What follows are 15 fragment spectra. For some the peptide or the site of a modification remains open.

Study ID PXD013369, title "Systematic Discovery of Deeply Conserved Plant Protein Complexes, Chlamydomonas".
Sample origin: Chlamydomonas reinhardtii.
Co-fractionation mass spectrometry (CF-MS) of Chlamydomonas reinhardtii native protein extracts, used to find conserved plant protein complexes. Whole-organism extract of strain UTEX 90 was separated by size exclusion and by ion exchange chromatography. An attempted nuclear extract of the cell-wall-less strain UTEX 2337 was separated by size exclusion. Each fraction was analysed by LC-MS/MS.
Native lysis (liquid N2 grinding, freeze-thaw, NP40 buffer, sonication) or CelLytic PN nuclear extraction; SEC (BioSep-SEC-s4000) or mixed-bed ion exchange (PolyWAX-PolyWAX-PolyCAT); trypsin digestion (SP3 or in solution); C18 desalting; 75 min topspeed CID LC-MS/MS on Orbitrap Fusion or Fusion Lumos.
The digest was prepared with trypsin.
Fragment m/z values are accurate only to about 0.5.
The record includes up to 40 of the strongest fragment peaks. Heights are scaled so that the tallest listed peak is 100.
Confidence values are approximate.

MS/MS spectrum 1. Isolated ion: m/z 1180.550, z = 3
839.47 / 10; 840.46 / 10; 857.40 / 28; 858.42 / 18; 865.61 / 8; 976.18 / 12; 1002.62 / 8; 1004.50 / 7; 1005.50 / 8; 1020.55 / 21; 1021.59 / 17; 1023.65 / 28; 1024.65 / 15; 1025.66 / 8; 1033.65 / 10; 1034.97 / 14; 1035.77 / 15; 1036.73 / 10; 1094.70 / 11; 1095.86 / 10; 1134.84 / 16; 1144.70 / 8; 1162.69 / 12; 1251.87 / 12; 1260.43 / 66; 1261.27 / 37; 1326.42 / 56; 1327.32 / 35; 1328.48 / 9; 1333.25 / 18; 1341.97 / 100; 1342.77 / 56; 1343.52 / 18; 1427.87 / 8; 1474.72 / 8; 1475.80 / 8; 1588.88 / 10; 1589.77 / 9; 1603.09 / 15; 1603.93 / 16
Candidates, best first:
#1 QAEWTAGIYPDLENPDTWDELAGTC(cam)SVAISTK picked at isotope +1 | 55%
#2 QAEWTAGIYPDLEN(deam)PDTWDELAGTC(cam)SVAISTK | 5%
#3 something else | 40%
Observed mass: 3538.628 Da (M+1 peak)
Fragment matches, assuming the first: b8-H2O+ (839.47), b8-NH3+ (840.46), b8+ (857.40), b8+ iso1 (858.42), y8+ (865.61), y18++ (976.18), b9-H2O+ (1002.62), y10-H2O+ (1005.50), b9+ (1020.55), b9+ iso1 (1021.59), y10+ (1023.65), y10+ iso1 (1024.65), b18-H2O++ (1035.77), y11+ (1094.70), y11+ iso1 (1095.86), y23++ (1260.43), y24++ (1341.97), b13+ (1474.72), b13+ iso1 (1475.80), b14+ (1588.88), b14+ iso1 (1589.77), b29++ (1603.09)

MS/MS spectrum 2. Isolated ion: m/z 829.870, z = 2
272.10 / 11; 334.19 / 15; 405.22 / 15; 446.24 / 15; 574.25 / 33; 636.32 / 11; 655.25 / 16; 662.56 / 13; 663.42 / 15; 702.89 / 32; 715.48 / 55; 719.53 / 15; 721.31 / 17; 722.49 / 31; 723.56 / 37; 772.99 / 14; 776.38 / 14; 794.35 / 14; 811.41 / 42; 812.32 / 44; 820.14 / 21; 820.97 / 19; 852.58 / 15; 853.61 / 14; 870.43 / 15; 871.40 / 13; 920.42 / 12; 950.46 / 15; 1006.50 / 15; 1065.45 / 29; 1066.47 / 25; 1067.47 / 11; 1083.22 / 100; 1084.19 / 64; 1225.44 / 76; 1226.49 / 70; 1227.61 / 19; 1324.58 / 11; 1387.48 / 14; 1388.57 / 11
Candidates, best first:
#1 YGLVC(cam)DDNFGAAEAR picked at isotope +1 | 99%
Formula: C70H104N20O25S; Calculated monoisotopic mass: 1656.7202 Da; Protein: SRCR domain-containing protein (CHLRE_01g042300v5, A0A2K3E7I0); Observed mass: 1657.725 Da (M+1 peak)
Fragment matches: b3+ (334.19), a4+ (405.22), y4+ (446.24), y6+ (574.25), y13++ (719.53), y7+ (721.31), prec-H2O++ (820.14), y9+ (950.46), y10+ (1065.45), y11+ (1225.44), y11+ iso1 (1226.49), y12+ (1324.58)

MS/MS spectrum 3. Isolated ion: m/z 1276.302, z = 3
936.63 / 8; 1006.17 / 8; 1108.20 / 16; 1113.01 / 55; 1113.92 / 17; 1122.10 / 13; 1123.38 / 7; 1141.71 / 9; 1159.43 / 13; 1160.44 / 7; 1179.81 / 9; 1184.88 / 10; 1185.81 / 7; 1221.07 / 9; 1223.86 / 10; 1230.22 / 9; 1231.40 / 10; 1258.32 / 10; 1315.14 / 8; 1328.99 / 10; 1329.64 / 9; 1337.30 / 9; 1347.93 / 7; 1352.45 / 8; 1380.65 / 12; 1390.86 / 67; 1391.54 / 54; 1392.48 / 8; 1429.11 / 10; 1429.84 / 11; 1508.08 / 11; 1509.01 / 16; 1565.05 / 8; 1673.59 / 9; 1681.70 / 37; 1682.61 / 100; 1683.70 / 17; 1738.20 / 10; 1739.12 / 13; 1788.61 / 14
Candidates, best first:
#1 HLVIPHLGASTEEAEDNSAAMAAETVKDFLETGTIR picked at isotope +3 | 55%
#2 HLVIPHLGASTEEAEDN(deam)SAAMAAETVKDFLETGTIR picked at isotope +2 | 30%
Protein: Phosphoglycerate dehydrogenase (CHLRE_07g344400v5, A0A2K3DKV5); Observed mass: 3825.884 Da (M+3 peak)
Fragment matches, assuming the first: y8+ (936.63), y19++ (1006.17), b22++ (1123.38), y10+ or b34+++ (1179.81), y22++ (1184.88), y23++ (1221.07), y29++ (1508.08), y32++ (1681.70), y33++ (1738.20)

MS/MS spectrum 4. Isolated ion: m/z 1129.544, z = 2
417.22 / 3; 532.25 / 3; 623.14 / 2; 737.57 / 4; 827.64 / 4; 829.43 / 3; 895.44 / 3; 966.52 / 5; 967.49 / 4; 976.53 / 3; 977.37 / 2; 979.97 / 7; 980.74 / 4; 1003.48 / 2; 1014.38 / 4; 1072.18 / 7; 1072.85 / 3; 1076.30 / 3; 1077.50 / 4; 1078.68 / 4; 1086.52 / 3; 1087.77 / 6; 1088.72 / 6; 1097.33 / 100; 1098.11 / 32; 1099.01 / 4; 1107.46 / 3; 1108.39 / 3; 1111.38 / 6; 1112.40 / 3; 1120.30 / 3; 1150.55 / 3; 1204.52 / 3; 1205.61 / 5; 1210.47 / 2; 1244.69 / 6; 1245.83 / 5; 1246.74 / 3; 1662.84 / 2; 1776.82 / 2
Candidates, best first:
#1 FSQLTSSQLDTVM(ox)RDDLER picked at isotope +1 | 60%
#2 something else | 40%
Observed mass: 2257.073 Da (M+1 peak)
Fragment matches: y3+ (417.22), y4+ (532.25), b10+ (1107.46), b10+ iso1 (1108.39), y9+ (1150.55), y14-H2O+ (1662.84)

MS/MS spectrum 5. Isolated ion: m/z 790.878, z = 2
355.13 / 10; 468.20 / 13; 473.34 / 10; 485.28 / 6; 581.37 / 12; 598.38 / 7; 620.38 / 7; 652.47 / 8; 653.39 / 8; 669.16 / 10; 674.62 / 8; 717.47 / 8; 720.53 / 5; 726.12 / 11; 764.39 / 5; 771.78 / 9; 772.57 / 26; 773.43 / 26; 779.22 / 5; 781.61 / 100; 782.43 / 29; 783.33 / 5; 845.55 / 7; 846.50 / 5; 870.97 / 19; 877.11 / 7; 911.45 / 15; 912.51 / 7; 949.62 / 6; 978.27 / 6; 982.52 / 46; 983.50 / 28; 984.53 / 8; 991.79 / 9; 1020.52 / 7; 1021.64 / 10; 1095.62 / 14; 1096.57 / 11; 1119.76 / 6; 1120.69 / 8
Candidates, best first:
#1 QDQLIAEEFEMAR picked at isotope +1 | 99%
Formula: C67H106N18O24S; Calculated monoisotopic mass: 1578.7348 Da; Protein: MATH domain-containing protein (CHLRE_12g494000v5, A0A2K3D1U9); Observed mass: 1579.741 Da (M+1 peak)
Fragment matches: b3-NH3+ (355.13), b4-NH3+ (468.20), b4+ (485.28), b5-NH3+ (581.37), b5+ (598.38), b6-NH3+ (652.47), y5+ (653.39), y11++ (669.16), y12-H2O++ (717.47), y6-H2O+ (764.39), prec-H2O++ (781.61), y6+ (782.43), y6+ iso1 (783.33), y7+ (911.45), y7+ iso1 (912.51), y8+ (982.52), y8+ iso1 (983.50), y9+ (1095.62), y9+ iso1 (1096.57)

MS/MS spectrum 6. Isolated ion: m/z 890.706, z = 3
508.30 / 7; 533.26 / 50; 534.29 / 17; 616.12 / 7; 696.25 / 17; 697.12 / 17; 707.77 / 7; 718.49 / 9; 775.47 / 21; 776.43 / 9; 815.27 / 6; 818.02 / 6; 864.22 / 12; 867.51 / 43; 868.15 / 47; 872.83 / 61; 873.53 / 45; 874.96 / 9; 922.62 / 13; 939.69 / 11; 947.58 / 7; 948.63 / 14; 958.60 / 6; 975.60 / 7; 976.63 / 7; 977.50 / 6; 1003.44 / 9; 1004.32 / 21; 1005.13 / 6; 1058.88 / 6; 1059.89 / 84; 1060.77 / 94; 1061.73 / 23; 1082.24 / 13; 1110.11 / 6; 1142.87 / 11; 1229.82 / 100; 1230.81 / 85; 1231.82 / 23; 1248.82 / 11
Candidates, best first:
#1 AGAHGDEW(diox)C(cam)VASEDC(cam)AFGPIGFER | 30%
#2 something else | 70%
Observed mass: 2669.096 Da
Fragment matches: y4+ (508.30), y6+ (718.49), y7+ (775.47), y7+ iso1 (776.43), y23+++ (867.51), b16++ (874.96), y8+ (922.62), b17-H2O++ (939.69), b17++ (948.63), y9-H2O+ (975.60), y9-NH3+ (976.63), b20++ (1082.24), b23++ (1248.82)

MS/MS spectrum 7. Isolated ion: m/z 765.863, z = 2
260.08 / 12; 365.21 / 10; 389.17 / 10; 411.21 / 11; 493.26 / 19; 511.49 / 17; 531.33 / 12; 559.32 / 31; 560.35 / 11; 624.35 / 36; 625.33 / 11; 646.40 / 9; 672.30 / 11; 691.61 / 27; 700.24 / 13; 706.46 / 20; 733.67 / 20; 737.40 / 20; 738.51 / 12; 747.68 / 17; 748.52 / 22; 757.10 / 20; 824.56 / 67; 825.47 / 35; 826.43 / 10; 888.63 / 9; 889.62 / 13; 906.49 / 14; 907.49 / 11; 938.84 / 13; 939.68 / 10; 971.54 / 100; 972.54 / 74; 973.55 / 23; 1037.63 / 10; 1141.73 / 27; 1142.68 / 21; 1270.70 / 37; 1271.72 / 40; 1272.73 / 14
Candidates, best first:
#1 MQEGIFSLMQM(ox)AK picked at isotope +1 | 99%
Formula: C65H108N16O20S3; Calculated monoisotopic mass: 1528.7088 Da; Protein: CoA carboxyltransferase N-terminal domain-containing protein (CHLRE_12g484000v5, A0A2K3D1L8); Observed mass: 1529.711 Da (M+1 peak)
Fragment matches: b2+ (260.08), y3+ (365.21), b3+ (389.17), y4+ (493.26), a5+ (531.33), b5+ (559.32), b5+ iso1 (560.35), y5+ (624.35), y5+ iso1 (625.33), b6+ (706.46), y6+ (737.40), y6+ iso1 (738.51), y7+ (824.56), y7+ iso1 (825.47), b8+ (906.49), y8+ (971.54), y8+ iso1 (972.54), b9+ (1037.63), y10+ (1141.73), y10+ iso1 (1142.68), y11+ (1270.70)

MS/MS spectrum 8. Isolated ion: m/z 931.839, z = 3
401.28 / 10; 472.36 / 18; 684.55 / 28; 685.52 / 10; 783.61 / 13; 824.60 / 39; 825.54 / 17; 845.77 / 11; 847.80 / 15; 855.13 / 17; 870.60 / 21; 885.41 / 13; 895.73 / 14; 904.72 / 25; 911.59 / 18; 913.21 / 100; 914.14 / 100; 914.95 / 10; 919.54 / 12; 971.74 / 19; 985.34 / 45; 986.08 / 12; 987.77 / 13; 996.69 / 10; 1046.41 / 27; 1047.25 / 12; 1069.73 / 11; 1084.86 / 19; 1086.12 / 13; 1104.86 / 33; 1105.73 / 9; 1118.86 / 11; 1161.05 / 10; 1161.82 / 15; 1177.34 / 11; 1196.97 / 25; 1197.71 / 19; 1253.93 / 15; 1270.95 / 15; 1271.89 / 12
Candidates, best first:
#1 LQVVGQGAAPGEGGDDWALTSVVLALIR picked at isotope +1 | 90%
Formula: C124H202N34O39; Calculated monoisotopic mass: 2791.4868 Da; Protein: MAGE domain-containing protein (CHLRE_09g395300v5, A0A2K3DD81); Observed mass: 2792.495 Da (M+1 peak)
Fragment matches: y3+ (401.28), y4+ (472.36), y6+ (684.55), y6+ iso1 (685.52), y7+ (783.61), b9+ (824.60), b9+ iso1 (825.54), b18++ (855.13), y8+ (870.60), b19++ (911.59), y9+ (971.74), y19++ (985.34), b21-H2O++ (996.69), y10+ or y22++ (1084.86), b23++ (1104.86), b24++ (1161.05), y24++ (1177.34), b25++ (1196.97)

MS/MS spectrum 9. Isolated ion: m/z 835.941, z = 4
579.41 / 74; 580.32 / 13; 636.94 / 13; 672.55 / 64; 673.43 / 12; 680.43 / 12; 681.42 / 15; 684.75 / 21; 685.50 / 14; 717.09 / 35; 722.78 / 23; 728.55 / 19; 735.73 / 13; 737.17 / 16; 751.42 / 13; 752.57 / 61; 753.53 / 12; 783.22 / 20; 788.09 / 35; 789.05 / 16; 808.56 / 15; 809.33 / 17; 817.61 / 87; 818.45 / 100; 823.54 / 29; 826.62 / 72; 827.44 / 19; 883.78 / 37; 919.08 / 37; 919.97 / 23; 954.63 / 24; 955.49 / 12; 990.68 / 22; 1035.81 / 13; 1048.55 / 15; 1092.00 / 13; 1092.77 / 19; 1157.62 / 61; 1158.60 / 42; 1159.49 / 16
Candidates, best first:
#1 AVGGPPAVAAAAAAGGTAAAAPGAAAAGIPPPGSLDGYVR picked at isotope +1 | 60%
#2 something else | 40%
Observed mass: 3339.735 Da (M+1 peak)
Fragment matches: y11++ (579.41), b20++ (752.57), b21++ (788.09), y7+ (809.33), y19++ (883.78), y20++ (919.08), y21++ (954.63), b28++ (1035.81), b29++ (1092.00), y11+ (1157.62), y11+ iso1 (1158.60)

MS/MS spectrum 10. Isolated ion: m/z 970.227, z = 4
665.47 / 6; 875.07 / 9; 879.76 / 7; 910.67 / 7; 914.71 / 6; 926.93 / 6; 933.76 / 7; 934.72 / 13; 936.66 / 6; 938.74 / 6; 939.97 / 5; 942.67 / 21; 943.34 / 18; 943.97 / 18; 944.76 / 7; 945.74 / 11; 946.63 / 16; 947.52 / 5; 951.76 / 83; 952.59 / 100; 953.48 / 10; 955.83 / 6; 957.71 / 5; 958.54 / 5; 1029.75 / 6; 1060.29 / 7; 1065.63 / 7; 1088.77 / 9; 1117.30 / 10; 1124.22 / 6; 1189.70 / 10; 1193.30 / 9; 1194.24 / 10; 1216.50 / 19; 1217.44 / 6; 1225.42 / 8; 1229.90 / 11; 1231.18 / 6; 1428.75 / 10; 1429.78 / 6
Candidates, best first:
#1 AAAEQLAAC(cam)AMQLVSEGGLDAAQEAPFVYGALEQLAGR picked at isotope +1 | 85%
#2 something else | 15%
Formula: C167H266N46O56S2; Calculated monoisotopic mass: 3875.8822 Da; Protein: RING-type domain-containing protein (CHLRE_03g144687v5, A0A2K3DV51); Observed mass: 3876.879 Da (M+1 peak)
Fragment matches: y16++ (875.07), y17++ (910.67), y9+ (914.71), b19++ (936.66), b21++ (1029.75), y20++ (1060.29), y21++ (1088.77), y22++ (1117.30), b12+ (1216.50), b12+ iso1 (1217.44), y24++ (1225.42), b14+ (1428.75), b14+ iso1 (1429.78)

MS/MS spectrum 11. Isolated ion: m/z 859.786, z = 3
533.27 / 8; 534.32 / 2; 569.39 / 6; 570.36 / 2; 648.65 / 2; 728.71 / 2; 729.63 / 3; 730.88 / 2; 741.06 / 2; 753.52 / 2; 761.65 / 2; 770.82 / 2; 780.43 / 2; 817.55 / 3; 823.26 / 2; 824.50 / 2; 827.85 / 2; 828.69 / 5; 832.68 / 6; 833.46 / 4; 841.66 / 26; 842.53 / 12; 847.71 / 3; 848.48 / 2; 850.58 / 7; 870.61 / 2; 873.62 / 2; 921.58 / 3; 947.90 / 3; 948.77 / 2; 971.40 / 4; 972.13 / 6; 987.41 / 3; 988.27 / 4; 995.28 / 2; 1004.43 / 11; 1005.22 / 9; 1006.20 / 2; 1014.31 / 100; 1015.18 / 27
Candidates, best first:
#1 FLHPLHN(deam)FALVSYDPAALPPEAR picked at isotope +1 | 30%
#2 FLHPLHNFALVSYDPAALPPEAR picked at isotope +2 | 25%
#3 something else | 45%
Observed mass: 2576.336 Da (M+1 peak)
Fragment matches, assuming the first: y5+ (569.39), y5+ iso1 (570.36), b14++ (828.69), y9+ (921.58), b17++ (947.90), b18++ (1004.43)

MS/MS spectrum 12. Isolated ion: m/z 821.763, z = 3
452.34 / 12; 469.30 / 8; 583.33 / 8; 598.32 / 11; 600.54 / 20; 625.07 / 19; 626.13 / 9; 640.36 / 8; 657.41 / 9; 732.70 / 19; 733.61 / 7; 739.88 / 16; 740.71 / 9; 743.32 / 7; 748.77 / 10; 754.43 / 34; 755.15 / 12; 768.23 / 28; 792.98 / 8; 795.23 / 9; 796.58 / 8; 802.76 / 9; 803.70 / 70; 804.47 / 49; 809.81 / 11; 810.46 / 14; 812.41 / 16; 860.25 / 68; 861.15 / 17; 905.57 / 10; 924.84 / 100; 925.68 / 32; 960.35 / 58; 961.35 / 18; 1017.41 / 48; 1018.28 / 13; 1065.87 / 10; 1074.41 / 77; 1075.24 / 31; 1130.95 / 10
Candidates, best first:
#1 SDINNAELAAGAYVQFLQGQKPK picked at isotope +1 | 80%
#2 something else | 20%
Observed mass: 2462.267 Da (M+1 peak)
Fragment matches: b6-NH3+ (598.32), y18+++ (640.36), y13++ (732.70), y21+++ (754.43), y14++ (768.23), y15++ (803.70), y16++ (860.25), y17++ (924.84), y18++ (960.35), y19++ (1017.41), y20++ (1074.41), y21++ (1130.95)

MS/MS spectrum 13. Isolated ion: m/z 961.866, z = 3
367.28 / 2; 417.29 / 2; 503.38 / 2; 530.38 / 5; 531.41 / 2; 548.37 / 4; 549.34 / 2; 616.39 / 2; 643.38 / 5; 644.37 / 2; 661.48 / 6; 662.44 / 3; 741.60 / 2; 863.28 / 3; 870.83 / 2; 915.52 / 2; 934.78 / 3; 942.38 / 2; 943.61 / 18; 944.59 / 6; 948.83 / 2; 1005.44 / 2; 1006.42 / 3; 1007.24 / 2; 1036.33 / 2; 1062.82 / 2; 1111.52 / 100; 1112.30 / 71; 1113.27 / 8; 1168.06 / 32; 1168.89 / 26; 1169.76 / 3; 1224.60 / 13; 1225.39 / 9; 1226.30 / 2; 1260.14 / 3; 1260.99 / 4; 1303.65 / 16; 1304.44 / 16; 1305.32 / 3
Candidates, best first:
#1 YLSALLPLDYDTIATGDKFGNLVILR picked at isotope +2 | 50%
#2 YLSALLPLDYDTIATGDKFGN(deam)LVILR picked at isotope +1 | 40%
Protein: Splicing factor 3B subunit 3 (CHLRE_08g372800v5, A0A2K3DHC5); Observed mass: 2882.576 Da (M+2 peak)
Fragment matches, assuming the first: b5+ (548.37), b5+ iso1 (549.34), b6-H2O+ (643.38), b6-H2O+ iso1 (644.37), b6+ (661.48), b6+ iso1 (662.44), y17++ (948.83), y18++ (1006.42), y19++ (1062.82), y20++ (1111.52), y21++ (1168.06), y22++ (1224.60), y24++ (1303.65)

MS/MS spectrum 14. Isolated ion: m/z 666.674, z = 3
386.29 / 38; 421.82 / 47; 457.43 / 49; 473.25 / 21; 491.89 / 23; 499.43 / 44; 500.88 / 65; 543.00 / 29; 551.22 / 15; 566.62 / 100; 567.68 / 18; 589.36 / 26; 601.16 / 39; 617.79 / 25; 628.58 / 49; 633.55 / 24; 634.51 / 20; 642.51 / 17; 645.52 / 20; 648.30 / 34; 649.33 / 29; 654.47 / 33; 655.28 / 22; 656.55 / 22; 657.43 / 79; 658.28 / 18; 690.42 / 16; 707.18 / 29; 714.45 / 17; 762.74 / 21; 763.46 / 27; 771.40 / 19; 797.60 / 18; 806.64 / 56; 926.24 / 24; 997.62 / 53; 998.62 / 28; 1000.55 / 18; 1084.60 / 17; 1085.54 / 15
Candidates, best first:
#1 RSAAADAAGAASPDALQSPAAK picked at isotope +1 | 99%
Formula: C82H137N27O31; Calculated monoisotopic mass: 1995.9974 Da; Protein: Uncharacterized protein (CHLRE_09g396438v5, A0A2K3DEL6); Observed mass: 1997.000 Da (M+1 peak)
Fragment matches: y4+ or b4+ (386.29), b10++ (421.82), b11++ (457.43), y5+ (473.25), b12-H2O++ (491.89), y10++ (499.43), b12++ (500.88), y11++ (543.00), b15-H2O++ or y14-H2O++ (633.55), y14++ or b15++ (642.51), y7+ or b8+ (714.45), b9+ (771.40), b18-H2O++ or y18-H2O++ (797.60), y18++ or b18++ (806.64), b21++ (926.24), y10+ (997.62), y10+ iso1 (998.62), b12+ (1000.55), y11+ (1084.60)

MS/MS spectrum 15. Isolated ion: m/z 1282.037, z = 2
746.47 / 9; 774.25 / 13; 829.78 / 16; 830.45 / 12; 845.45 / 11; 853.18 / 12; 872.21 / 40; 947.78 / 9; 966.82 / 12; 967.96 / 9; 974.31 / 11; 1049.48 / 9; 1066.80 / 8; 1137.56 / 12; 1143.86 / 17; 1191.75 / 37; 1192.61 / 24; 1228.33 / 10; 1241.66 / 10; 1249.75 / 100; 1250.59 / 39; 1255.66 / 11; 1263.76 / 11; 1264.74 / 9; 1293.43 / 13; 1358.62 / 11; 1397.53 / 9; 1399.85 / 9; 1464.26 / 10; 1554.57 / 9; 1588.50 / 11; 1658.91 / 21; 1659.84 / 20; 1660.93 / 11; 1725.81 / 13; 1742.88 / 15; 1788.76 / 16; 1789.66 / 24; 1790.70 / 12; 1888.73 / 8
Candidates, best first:
#1 YIFGGHVAEYMEEM(ox)EEEEPEK picked at isotope +1 | 60%
#2 YIFGGHVAEYM(ox)EEMEEEEPEK picked at isotope +1 | 15%
#3 something else | 25%
Observed mass: 2562.059 Da (M+1 peak)
Fragment matches, assuming the first: b7+ (774.25), b8+ (845.45), y7-NH3+ (872.21), b9+ (974.31), b10+ (1137.56), b19++ or y19++ (1143.86), b12+ (1397.53), y12+ (1588.50), y14+ (1788.76)